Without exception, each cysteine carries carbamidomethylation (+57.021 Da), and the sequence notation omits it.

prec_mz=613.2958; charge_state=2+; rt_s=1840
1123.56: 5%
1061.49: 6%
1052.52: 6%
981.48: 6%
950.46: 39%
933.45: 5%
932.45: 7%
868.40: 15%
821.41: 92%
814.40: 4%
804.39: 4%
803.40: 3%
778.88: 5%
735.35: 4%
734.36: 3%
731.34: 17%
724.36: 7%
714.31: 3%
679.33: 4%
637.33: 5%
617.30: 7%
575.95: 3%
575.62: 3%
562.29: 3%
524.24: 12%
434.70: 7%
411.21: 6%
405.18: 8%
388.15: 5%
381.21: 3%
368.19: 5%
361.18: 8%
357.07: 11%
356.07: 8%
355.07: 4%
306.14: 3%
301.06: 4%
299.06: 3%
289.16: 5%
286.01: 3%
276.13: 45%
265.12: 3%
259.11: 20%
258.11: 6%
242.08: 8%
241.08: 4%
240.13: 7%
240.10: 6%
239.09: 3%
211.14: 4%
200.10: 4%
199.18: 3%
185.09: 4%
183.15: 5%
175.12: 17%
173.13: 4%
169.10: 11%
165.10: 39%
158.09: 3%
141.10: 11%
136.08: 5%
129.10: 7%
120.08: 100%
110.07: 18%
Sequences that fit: {"FQEPSLYGER": "confident, 99%"}
Modified residues: none | Elemental formula: C55H80N14O18 | Share of listed intensity explained: 60% | Bonds covered: 7 of 9 | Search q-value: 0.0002 | Observed mass: 1224.577 Da | Stretches of unproven order: F1-Q2, G8-E9
Ion assignments: 120.08 (imm(F)) | 136.08 (imm(Y)) | 158.09 (y1-NH3) | 175.12 (y1) | 185.09 (int(PS)) | 240.10 (int(QE-H2O)) | 258.11 (int(QE)) | 259.11 (b2-NH3) | 276.13 (b2) | 361.18 (y3) | 388.15 (b3-NH3) | 405.18 (b3) | 411.21 (y7^2) | 524.24 (y4) | 637.33 (y5) | 724.36 (y6) | 803.40 (y7-H2O) | 804.39 (y7-NH3) | 821.41 (y7) | 932.45 (y8-H2O) | 950.46 (y8) | 1061.49 (y9-NH3)

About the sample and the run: Protein cleavage by trypsin. MS instrument: Q Exactive | fragmentation: HCD.